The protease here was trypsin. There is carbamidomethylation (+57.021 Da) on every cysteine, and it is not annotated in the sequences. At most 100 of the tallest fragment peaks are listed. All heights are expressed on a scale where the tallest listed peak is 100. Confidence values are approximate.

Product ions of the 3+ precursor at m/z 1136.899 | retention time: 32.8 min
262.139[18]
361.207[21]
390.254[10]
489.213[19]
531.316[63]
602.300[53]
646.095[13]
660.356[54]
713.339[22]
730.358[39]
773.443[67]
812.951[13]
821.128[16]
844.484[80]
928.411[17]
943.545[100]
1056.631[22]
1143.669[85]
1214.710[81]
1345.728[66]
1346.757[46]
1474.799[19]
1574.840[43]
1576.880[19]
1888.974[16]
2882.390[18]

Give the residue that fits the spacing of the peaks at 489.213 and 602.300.
Gap 113.087: leucine or isoleucine (L/I), residue mass 113.084.

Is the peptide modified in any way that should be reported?
Yes, the peptide bears oxidation on M2.

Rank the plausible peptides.
#1 LM(+15.99)NNLQSQCTSNINSITQMASIVALEGLVDK [0.99]

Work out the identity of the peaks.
{"262.139": "y2+", "361.207": "y3+", "531.316": "y5+", "660.356": "y6+", "773.443": "y7+", "844.484": "y8+", "943.545": "y9+", "1056.631": "y10+", "1143.669": "y11+", "1214.710": "y12+", "1345.728": "y13+", "1574.840": "y15+", "1888.974": "y18+", "489.213": "b4+", "602.300": "b5+", "730.358": "b6+", "713.339": "b6-NH3+", "928.411": "b8-NH3+"}

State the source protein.
Aminotransferase (HPATCC43504_00870, A0AAD1DEH0, Helicobacter pylori), residues 258 to 288 (other genes whose proteins hold it: 28).

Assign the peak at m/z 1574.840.
It is y15+ at m/z 1574.840: the last 15 residues (TQMASIVALEGLVDK), charge 1+.